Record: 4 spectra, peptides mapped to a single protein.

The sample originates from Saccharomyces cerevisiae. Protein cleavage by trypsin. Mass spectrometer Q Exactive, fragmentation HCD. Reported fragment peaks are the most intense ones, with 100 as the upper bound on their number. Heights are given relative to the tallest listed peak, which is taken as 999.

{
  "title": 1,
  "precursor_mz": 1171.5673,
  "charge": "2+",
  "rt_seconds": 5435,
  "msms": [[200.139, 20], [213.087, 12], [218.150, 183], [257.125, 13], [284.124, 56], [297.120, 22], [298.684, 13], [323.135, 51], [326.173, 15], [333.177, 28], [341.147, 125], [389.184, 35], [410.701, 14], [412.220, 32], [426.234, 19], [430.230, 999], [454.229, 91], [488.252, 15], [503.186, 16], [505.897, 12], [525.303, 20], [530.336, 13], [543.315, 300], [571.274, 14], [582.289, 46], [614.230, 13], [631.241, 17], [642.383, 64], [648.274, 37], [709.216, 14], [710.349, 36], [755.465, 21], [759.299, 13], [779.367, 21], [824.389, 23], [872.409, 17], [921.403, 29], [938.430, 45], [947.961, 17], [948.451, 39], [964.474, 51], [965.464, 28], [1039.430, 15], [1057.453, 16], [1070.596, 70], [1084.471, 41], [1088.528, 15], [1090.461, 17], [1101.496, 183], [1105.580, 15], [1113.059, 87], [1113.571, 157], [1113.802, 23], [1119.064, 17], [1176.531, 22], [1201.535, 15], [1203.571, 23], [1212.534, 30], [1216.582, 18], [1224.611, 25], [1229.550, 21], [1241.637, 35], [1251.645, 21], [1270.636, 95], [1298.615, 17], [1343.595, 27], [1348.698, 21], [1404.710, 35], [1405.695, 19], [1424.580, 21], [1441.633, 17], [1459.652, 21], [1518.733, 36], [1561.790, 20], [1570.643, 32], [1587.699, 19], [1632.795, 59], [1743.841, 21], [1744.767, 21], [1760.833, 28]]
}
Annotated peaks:
ion	m/z
y2 +AK	218.150
y3 +D	333.177
y4 +P	430.230
y5 +I	543.315
y6 +V	642.383
y7 +L	755.465
y10 +NDE	1113.571
y11 +Q	1241.637
y12 +Y	1404.710
y13 +N	1518.733
y14 +N	1632.795
y15 +Q	1760.833
b2 +[Gln->pyro-Glu]-QT	213.087
b3 +Q	341.147
b4 +L	454.229
b5 +Q	582.289
b6 +Q	710.349
b7 +N	824.389
b8 +N	938.430
b9 +Y	1101.496
b10 +Q	1229.550
b11 +N	1343.595
y2-18	200.139
y4-18	412.220
y5-18	525.303
y11-17	1224.611
y15-17^2	872.409
b3-18	323.135
b8-17	921.403
b9-17	1084.471
b10-17	1212.534
b13-17	1570.643
a4	426.234
internal QQ	257.125
internal PDA	284.124
internal IPD	326.173
Top hit: [Gln->pyro-Glu]-QTQLQQNNYQNDELVIPDAK
Match confidence: 0.99

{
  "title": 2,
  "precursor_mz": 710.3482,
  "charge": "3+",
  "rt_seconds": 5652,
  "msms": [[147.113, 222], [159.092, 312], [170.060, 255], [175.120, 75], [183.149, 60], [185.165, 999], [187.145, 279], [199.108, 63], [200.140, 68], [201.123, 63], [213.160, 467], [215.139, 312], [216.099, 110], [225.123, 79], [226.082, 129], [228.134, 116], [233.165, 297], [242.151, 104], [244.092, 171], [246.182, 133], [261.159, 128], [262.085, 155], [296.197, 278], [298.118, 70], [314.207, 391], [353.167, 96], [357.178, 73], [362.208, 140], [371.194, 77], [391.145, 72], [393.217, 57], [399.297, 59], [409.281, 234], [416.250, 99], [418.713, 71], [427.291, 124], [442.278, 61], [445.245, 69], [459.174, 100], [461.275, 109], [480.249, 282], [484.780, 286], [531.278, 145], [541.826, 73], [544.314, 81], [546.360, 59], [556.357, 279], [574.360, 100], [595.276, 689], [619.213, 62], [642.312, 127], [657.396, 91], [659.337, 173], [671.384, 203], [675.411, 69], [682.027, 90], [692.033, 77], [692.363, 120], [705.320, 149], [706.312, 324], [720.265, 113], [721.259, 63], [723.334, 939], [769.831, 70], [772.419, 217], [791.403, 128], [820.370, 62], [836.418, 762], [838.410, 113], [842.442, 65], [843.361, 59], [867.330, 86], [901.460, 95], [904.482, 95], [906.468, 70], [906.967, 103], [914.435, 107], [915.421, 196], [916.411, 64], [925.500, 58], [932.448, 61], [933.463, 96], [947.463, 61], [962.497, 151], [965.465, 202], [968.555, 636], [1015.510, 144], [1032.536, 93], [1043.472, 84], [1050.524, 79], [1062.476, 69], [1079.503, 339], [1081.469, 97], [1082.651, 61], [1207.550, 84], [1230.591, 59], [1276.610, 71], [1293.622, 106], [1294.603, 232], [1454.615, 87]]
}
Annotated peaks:
ion	m/z
y1 +K	147.113
y2 +V	246.182
y3 +M[Oxidation]	393.217
y4 +S	480.249
y5 +D	595.276
y6 +Q	723.334
y7 +L	836.418
y7^2	418.713
y8 +E	965.465
y9 +N	1079.503
y10 +Q	1207.550
y11 +S	1294.603
y12 +C[Carbamidomethyl]	1454.615
b2 +VI	213.160
b3 +T	314.207
b4 +L	427.291
b5 +F	574.360
b6 +T	675.411
b9 +C[Carbamidomethyl]SQ	1050.524
b11 +NE	1293.622
y4-64	416.250
y5-64	531.278
y6-64	659.337
y6-18	705.320
y6-17	706.312
y6-18^2	353.167
y7-64	772.419
y8-64	901.460
y8-18	947.463
y9-64	1015.510
y9-17	1062.476
y11-64	1230.591
y13-17^2	769.831
y14-17^2	843.361
b3-18	296.197
b4-18	409.281
b5-18	556.357
b6-18	657.396
a2	185.165
a4	399.297
internal IT-28	187.145
internal IT	215.139
internal SQ	216.099
internal NE-18	226.082
internal LF-28	233.165
internal LQ	242.151
internal NE	244.092
internal LF	261.159
internal TC[Carbamidomethyl]	262.085
internal NEL	357.178
internal TLF	362.208
internal ELQ	371.194
Top hit: VITLFTC[Carbamidomethyl]SQNELQDSM[Oxidation]VK
Match confidence: 0.99

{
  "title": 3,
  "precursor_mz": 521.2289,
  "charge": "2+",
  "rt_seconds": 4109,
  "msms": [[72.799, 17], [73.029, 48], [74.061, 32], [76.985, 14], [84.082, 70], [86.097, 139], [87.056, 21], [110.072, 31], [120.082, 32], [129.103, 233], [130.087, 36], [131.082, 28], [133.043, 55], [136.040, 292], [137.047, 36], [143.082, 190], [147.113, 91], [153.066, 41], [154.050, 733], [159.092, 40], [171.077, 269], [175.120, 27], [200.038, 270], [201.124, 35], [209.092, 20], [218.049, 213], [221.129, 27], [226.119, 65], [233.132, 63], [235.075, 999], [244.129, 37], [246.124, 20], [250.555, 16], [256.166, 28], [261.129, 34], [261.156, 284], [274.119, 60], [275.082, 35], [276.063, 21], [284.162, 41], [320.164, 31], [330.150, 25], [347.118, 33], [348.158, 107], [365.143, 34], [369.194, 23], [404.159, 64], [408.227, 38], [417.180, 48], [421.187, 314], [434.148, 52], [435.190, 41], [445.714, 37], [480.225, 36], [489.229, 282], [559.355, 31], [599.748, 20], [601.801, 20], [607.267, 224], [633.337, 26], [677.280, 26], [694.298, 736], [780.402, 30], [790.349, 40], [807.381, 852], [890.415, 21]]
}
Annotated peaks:
ion	m/z
y1 +K	147.113
y2 +N	261.156
y3 +C[Carbamidomethyl]	421.187
y4 +W	607.267
y5 +S	694.298
y6 +I	807.381
b2 +SM[Oxidation]	235.075
b3 +I	348.158
b4 +S	435.190
y1-18	129.103
y1-17	130.087
y2-17	244.129
y3-17	404.159
y6-17	790.349
y7-64	890.415
b2-64	171.077
b3-64	284.162
b3-18	330.150
b4-18	417.180
a3	320.164
precursor-64^2	489.229
internal IS	201.124
internal M[Oxidation]I-28	233.132
internal SW-28	246.124
internal M[Oxidation]I	261.129
internal SW	274.119
internal C[Carbamidomethyl]N	275.082
internal WC[Carbamidomethyl]	347.118
internal SWC[Carbamidomethyl]	434.148
K-17 immonium	84.082
L/I immonium	86.097
N immonium	87.056
C(cam) immonium	133.043
W immonium	159.092
Top hit: SM[Oxidation]ISWC[Carbamidomethyl]NK
Match confidence: 0.99

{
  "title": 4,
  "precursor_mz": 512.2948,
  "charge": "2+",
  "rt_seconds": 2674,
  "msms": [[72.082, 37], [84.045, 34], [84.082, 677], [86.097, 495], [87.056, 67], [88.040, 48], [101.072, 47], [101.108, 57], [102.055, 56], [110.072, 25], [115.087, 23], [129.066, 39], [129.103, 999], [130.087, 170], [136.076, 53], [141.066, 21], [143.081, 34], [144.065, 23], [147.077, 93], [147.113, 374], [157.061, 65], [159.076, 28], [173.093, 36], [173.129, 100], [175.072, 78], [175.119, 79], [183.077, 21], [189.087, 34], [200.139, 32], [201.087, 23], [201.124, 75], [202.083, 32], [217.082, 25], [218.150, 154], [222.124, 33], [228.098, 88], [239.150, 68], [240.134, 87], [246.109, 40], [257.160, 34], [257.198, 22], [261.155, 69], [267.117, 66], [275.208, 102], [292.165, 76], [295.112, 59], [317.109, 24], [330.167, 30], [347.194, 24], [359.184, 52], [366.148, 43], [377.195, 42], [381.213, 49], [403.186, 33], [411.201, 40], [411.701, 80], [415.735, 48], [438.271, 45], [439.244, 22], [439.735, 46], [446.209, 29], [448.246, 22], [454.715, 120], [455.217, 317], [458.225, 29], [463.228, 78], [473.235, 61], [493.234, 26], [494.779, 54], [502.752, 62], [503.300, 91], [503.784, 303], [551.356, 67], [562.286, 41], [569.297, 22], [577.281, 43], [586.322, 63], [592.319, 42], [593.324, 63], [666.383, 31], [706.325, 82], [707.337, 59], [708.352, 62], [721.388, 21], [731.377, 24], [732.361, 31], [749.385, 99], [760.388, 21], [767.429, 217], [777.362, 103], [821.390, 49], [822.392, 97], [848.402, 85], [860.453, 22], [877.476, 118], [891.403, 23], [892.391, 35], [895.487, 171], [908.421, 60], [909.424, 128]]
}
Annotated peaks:
ion	m/z
y1 +K	147.113
y2 +K	275.208
y3 +Y	438.271
y4 +I	551.356
y5 +D	666.383
y6 +T	767.429
y7 +Q	895.487
y7^2	448.246
b2 +KQ	257.160
b4 +TD	473.235
b5 +I	586.322
b6 +Y	749.385
b7 +K	877.476
b7^2	439.244
y1-18	129.103
y1-17	130.087
y2-18	257.198
y7-17^2	439.735
b2-18	239.150
b2-17	240.134
b5-17	569.297
b6-18	731.377
b6-17	732.361
b7-17	860.453
a1	101.108
a6	721.388
precursor-17^2	503.784
internal TDI	330.167
internal QTDI	458.225
Q-17 immonium	84.045
K-17 immonium	84.082
L/I immonium	86.097
D immonium	88.040
Q immonium	101.072
Y immonium	136.076
Top hit: KQTDIYKK
Match confidence: 0.99

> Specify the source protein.
Enhancer of mRNA-decapping protein 3 (EDC3, P39998).

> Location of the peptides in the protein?
QTQLQQNNYQNDELVIPDAK (142-161), VITLFTCSQNELQDSMVK (370-387), KQTDIYKK (388-395), SMISWCNK (448-455).

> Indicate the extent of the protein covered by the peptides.
Coverage: 54 of 551 residues, 10%.